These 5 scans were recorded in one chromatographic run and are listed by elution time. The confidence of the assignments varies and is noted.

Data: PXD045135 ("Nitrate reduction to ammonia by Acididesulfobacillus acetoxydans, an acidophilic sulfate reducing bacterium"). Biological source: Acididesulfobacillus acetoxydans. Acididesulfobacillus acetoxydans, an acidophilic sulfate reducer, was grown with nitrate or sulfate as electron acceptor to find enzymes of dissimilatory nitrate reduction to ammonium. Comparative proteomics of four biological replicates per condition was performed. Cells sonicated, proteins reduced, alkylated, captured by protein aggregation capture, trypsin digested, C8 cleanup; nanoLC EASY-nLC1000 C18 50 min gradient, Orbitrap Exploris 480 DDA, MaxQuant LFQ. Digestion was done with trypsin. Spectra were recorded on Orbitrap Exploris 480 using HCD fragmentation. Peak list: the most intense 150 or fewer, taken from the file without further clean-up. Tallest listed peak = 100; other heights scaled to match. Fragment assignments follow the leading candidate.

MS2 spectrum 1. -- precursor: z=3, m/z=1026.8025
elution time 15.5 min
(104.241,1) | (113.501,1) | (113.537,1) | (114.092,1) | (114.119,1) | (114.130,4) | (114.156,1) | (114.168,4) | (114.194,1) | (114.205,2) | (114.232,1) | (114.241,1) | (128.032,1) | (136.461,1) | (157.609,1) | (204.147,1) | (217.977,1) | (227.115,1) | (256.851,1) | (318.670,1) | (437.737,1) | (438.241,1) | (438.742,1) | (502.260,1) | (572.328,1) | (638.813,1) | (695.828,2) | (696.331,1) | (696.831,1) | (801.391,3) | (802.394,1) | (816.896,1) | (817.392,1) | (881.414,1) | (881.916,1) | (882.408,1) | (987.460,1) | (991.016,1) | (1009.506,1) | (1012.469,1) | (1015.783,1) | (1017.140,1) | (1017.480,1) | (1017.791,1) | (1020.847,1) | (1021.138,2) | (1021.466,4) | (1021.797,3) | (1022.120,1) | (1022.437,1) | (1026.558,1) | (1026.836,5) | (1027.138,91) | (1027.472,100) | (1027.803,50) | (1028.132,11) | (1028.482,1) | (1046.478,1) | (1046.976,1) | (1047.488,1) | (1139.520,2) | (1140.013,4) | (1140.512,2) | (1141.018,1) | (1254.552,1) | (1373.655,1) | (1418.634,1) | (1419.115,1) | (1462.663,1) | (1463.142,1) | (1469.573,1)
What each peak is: y9²⁺ = 437.737, y10²⁺ +E = 502.260, y13²⁺ +SGE = 638.813, y15²⁺ +GG = 695.828, y17²⁺ +LE = 816.896, y18²⁺ +E = 881.414, y22²⁺ = 1046.478, y24²⁺ +GE = 1139.520, b5 = 572.328, b7 +ND = 801.391, b9 +GE = 987.460, y15-NH3 = 1373.655, b2-NH3 = 227.115, precursor-NH3³⁺ = 1021.138, y9²⁺ 13C = 438.241, y9²⁺ 13C2 = 438.742, y15²⁺ 13C = 696.331, y15²⁺ 13C2 = 696.831, b7 13C = 802.394, y17²⁺ 13C = 817.392, y18²⁺ 13C = 881.916, precursor-NH3³⁺ 13C = 1021.466, precursor-NH3³⁺ 13C2 = 1021.797, y22²⁺ 13C = 1046.976, y24²⁺ 13C = 1140.013, y24²⁺ 13C2 = 1140.512, y24²⁺ 13C3 = 1141.018
Leading candidate: SRLSQNDGEGSGEELEGGSGEEFGAGPGRGR
Certainty: fairly high
Explained intensity: 11%

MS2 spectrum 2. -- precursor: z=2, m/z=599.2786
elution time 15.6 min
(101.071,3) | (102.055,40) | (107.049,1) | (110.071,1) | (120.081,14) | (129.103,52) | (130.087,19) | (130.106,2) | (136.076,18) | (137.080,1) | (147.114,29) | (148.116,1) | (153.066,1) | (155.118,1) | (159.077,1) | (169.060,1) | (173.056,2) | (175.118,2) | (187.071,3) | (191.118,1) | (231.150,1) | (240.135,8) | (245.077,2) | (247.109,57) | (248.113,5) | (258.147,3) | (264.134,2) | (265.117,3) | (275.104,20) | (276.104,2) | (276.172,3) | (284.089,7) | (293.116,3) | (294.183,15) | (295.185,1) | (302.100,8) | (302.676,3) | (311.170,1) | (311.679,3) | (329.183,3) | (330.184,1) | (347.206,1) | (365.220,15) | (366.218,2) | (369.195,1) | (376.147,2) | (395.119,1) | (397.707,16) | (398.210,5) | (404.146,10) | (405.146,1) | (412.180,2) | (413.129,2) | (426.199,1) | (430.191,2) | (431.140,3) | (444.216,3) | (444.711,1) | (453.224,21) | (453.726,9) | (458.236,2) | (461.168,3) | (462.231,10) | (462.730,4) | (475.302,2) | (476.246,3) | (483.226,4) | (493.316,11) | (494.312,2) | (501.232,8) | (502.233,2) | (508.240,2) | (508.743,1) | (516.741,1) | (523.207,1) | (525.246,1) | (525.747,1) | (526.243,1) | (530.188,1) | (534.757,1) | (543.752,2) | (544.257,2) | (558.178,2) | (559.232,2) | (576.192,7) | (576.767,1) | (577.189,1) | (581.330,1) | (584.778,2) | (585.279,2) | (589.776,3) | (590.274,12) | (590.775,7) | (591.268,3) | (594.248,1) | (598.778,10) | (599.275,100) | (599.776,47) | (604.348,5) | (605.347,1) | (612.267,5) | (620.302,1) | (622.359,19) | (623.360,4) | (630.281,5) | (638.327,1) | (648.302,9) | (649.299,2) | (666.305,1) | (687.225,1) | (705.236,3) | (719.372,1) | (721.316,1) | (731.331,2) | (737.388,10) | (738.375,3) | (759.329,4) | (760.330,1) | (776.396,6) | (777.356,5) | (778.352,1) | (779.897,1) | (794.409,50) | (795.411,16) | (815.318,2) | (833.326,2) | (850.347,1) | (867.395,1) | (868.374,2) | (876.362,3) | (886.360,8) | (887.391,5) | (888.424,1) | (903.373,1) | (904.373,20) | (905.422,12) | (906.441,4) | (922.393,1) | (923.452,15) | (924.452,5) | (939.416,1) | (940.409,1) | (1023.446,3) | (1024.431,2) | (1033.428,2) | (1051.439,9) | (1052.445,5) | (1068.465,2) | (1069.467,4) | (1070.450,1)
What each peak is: y1 +K = 147.114, y2 +F = 294.183, y3 +A = 365.220, y4 +K = 493.316, y5 +E = 622.359, y5²⁺ = 311.679, y6 +D = 737.388, y6²⁺ = 369.195, y7 +G = 794.409, y7²⁺ = 397.707, y8 +E = 923.452, y8²⁺ = 462.231, b2 +(-17.03)-QY = 275.104, b3 +E = 404.146, b4 +G = 461.168, b5 +D = 576.192, b6 +E = 705.236, b7 +K = 833.326, b8 +A = 904.373, b9 +F = 1051.439, y1-H2O = 129.103, y1-NH3 = 130.087, y2-H2O = 276.172, y4-H2O = 475.302, y5-H2O = 604.348, y5-H2O²⁺ = 302.676, y6-H2O = 719.372, y7-H2O = 776.396, y8-H2O²⁺ = 453.224, y9-H2O²⁺ = 534.757, b6-H2O = 687.225, b7-H2O = 815.318, b8-H2O = 886.360, b9-H2O = 1033.428, a2 = 247.109, a3 = 376.147, a9 = 1023.446, precursor-H2O²⁺ = 590.274, precursor²⁺ = 599.275, EG-CO internal = 159.077, EG-H2O internal = 169.060, GD internal = 173.056, EG internal = 187.071, EK-H2O internal = 240.135, DE internal = 245.077, EK internal = 258.147, EGD-H2O internal = 284.089, YE internal = 293.116, EGD internal = 302.100, EKA-H2O internal = 311.170, EKA internal = 329.183, GDEK internal = 430.191, EGDE internal = 431.140, immonium Q = 101.071, immonium E = 102.055, immonium F = 120.081, immonium Y = 136.076, y1-H2O 13C = 130.106, immonium Y 13C = 137.080, y1 13C = 148.116, a2 13C = 248.113, y2 13C = 295.185, EKA internal 13C = 330.184, y7²⁺ 13C = 398.210, b3 13C = 405.146, y8-H2O²⁺ 13C = 453.726, y8²⁺ 13C = 462.730, precursor-H2O²⁺ 13C = 590.775, precursor²⁺ 13C = 599.776, y5-H2O 13C = 605.347, y5 13C = 623.360, y7 13C = 795.411, y8 13C = 924.452, b9 13C = 1052.445
Leading candidate: (-17.03)-QYEGDEKAFK
Certainty: high
Explained intensity: 82%

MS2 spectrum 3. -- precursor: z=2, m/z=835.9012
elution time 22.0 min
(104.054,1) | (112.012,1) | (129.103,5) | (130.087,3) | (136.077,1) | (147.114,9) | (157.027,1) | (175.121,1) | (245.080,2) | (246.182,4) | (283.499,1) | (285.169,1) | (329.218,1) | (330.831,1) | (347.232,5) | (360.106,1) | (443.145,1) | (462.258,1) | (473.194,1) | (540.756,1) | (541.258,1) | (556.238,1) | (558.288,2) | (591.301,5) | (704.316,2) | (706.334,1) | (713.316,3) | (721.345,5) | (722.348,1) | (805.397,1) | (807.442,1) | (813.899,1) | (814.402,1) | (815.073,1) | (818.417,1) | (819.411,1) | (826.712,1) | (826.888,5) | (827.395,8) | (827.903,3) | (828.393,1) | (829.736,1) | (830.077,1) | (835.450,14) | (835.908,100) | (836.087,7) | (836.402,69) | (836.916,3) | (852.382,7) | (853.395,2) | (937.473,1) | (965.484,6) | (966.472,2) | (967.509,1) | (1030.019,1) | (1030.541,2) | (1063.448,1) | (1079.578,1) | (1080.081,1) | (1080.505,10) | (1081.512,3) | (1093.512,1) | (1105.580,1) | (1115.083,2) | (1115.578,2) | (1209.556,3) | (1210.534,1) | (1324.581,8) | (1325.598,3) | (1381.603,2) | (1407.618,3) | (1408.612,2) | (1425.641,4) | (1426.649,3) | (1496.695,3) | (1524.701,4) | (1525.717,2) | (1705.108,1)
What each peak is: y1 +K = 147.114, y2 +V = 246.182, y3 +T = 347.232, y4 +D = 462.258, y5 +E = 591.301, y6 +D = 706.334, y7 +L = 819.411, b2 +RQ = 285.169, b5 +AMA = 558.288, b6 +Y = 721.345, b7 +M = 852.382, b8 +L = 965.484, b9 +D = 1080.505, b9²⁺ = 540.756, b10 +E = 1209.556, b11 +D = 1324.581, b12 +T = 1425.641, b12²⁺ = 713.316, b13 +V = 1524.701, y1-H2O = 129.103, y1-NH3 = 130.087, y3-H2O = 329.218, y13-H2O = 1496.695, b5-NH3 = 541.258, b6-NH3 = 704.316, b12-H2O = 1407.618, precursor-H2O²⁺ = 826.888, precursor-NH3²⁺ = 827.395, precursor²⁺ = 835.908, DE internal = 245.080, DED internal = 360.106, LDED internal = 473.194, immonium M = 104.054, immonium Y = 136.077, b6 13C = 722.348, precursor-NH3²⁺ 13C = 827.903, precursor²⁺ 13C = 836.402, b9 13C = 1081.512, b12-H2O 13C = 1408.612, b12 13C = 1426.649
Leading candidate: RQAMAYMLDEDTVK
Certainty: high
Explained intensity: 81%

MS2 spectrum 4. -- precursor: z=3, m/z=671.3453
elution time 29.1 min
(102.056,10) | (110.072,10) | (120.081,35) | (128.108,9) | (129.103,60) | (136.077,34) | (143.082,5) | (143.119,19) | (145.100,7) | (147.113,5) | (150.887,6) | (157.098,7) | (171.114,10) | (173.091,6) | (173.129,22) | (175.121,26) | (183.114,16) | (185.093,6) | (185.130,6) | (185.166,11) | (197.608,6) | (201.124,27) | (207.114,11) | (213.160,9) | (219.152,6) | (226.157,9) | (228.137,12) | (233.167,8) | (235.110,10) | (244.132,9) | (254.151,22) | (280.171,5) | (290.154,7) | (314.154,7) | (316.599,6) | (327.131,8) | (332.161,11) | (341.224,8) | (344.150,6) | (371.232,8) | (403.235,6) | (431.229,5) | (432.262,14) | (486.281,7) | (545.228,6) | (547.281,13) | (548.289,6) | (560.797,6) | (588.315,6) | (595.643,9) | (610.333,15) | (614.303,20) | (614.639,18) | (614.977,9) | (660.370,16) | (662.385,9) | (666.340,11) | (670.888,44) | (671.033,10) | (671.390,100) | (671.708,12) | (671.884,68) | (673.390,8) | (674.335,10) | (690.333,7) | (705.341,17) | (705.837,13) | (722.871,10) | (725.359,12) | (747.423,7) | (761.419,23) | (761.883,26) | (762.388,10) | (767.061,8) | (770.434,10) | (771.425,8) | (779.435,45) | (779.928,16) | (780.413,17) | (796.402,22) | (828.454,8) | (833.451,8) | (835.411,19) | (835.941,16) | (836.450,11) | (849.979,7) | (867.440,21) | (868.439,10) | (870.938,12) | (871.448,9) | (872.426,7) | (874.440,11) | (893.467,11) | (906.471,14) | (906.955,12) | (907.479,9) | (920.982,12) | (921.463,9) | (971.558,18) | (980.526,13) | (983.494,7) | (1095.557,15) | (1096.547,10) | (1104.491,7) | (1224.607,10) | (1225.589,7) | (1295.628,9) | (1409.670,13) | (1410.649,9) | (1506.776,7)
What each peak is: y1 +R = 175.121, y5 = 610.333, y6 +D = 725.359, y7 +A = 796.402, y8 +A = 867.440, y9 +L = 980.526, y10 +D = 1095.557, y11 +E = 1224.607, y12 +A = 1295.628, y13 +N = 1409.670, y13²⁺ = 705.341, y14²⁺ +L = 761.883, y15²⁺ +F = 835.411, y16²⁺ +A = 870.938, y17²⁺ +A = 906.471, b2 +VT = 201.124, b2-H2O = 183.114, b3-H2O = 254.151, b8-H2O = 770.434, a2 = 173.129, TAA internal = 244.132, AAF internal = 290.154, AAFL internal = 403.235, immonium E = 102.056, immonium F = 120.081, immonium Y = 136.077, y13²⁺ 13C = 705.837, y14²⁺ 13C = 762.388, y8 13C = 868.439
Leading candidate: VTAAFLNAEDLAADYGSKR
Certainty: high
Explained intensity: 31%

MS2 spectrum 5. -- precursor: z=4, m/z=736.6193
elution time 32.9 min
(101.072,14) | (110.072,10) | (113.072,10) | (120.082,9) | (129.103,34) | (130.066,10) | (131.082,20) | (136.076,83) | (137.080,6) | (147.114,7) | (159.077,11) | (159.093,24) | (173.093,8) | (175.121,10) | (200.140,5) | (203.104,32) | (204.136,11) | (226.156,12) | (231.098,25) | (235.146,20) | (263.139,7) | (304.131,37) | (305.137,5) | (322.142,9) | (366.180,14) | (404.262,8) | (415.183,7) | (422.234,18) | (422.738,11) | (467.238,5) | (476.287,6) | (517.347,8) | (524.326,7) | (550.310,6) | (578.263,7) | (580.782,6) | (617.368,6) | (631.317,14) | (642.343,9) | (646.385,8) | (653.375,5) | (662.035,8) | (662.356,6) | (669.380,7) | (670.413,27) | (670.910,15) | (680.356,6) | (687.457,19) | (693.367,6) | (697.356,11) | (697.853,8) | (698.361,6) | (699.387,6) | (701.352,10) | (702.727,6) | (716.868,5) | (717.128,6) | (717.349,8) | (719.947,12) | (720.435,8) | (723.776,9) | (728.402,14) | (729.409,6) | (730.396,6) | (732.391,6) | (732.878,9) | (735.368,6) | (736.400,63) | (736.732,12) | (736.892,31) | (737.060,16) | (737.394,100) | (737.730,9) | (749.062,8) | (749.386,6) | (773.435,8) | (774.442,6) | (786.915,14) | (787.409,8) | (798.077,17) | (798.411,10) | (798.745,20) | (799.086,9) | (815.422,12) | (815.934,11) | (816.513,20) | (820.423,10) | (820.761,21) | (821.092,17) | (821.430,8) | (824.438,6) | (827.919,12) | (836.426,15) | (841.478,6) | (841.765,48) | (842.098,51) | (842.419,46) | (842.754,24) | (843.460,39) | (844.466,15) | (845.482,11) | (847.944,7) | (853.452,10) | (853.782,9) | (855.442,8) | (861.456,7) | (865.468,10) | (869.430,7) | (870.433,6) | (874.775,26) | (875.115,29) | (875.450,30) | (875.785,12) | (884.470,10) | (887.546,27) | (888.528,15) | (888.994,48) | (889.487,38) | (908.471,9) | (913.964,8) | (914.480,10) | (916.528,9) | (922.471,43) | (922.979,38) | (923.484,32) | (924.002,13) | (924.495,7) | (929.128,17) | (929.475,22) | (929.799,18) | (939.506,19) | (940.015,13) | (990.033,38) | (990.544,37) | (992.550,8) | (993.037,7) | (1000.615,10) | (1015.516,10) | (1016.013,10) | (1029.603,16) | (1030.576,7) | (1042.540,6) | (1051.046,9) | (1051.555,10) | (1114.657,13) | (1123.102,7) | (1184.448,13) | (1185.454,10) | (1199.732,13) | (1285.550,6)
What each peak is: y1 +R = 175.121, y3 +TK = 404.262, y4 +I = 517.347, y6 +GI = 687.457, y7 +E = 816.513, y8 +A = 887.546, y9 +I = 1000.615, y10 +N = 1114.657, y12²⁺ +PK = 670.413, y13²⁺ +V = 719.947, y19²⁺ = 1123.102, y19³⁺ = 749.062, y20³⁺ +M(+15.99) = 798.077, y21³⁺ +M = 841.765, y22³⁺ +V = 874.775, y23³⁺ +Y = 929.128, b2 +GT = 159.077, b3 +Y = 322.142, b3-H2O = 304.131, a2 = 131.082, PKNIA internal = 524.326, immonium H = 110.072, immonium F = 120.082, immonium Y = 136.076, immonium Y 13C = 137.080, b3-H2O 13C = 305.137, y12²⁺ 13C = 670.910, y20³⁺ 13C = 798.411, y20³⁺ 13C2 = 798.745, y20³⁺ 13C3 = 799.086, y21³⁺ 13C = 842.098, y22³⁺ 13C = 875.115, y22³⁺ 13C2 = 875.450, y22³⁺ 13C3 = 875.785
Leading candidate: GTYVMM(+15.99)FDHYEDVPKNIAEGIITKR
Certainty: low
Alternative assignments: GTYVM(+15.99)MFDHYEDVPKNIAEGIITKR (low)
The peaks do not settle the modification site.